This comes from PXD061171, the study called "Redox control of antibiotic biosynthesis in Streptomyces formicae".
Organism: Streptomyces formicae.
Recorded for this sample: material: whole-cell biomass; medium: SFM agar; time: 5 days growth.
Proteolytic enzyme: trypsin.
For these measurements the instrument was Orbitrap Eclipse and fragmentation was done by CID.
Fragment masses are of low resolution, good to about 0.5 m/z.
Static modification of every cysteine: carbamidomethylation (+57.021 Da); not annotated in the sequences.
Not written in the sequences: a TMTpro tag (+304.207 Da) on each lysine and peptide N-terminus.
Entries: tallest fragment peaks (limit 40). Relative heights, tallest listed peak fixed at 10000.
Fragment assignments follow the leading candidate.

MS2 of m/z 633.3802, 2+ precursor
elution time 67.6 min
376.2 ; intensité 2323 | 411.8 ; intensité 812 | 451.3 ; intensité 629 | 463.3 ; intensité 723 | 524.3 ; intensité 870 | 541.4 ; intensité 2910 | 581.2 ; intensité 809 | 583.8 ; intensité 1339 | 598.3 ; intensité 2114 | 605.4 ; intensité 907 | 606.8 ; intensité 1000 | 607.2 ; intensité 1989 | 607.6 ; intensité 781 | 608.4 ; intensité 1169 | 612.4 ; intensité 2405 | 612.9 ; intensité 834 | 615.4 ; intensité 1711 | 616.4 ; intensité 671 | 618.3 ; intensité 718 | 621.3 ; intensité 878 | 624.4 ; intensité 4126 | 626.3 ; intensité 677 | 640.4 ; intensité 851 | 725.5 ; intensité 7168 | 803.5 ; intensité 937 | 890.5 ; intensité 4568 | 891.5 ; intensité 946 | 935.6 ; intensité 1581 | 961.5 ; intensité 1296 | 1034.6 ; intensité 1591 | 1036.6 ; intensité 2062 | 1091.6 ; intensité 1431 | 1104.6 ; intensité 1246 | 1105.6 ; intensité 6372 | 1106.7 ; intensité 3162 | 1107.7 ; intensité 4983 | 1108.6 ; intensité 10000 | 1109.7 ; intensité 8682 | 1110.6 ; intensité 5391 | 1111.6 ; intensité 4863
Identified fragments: y5 541.4; y6 640.4; y7 803.5; y8 890.5; b1 376.2; b2 463.3; b3 626.3; b4 725.5; b6 935.6; b7 1034.6; b8 1091.6; y5-NH3 524.3; a3 598.3; prec-H2O 2+ 624.4; y8 iso1 891.5
Leading candidate: ASYVPLVGR (99%)
Elemental formula: C52[13C]7H97N13[15N]2O15; Calculated monoisotopic mass: 1264.7464 Da; Precursor mass error: -0.4 ppm; Explained intensity: 34%; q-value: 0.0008; Taxon: Streptomyces formicae; Precursor neutral mass: 1264.746 Da; Order not fixed by the main ion series: P5-L6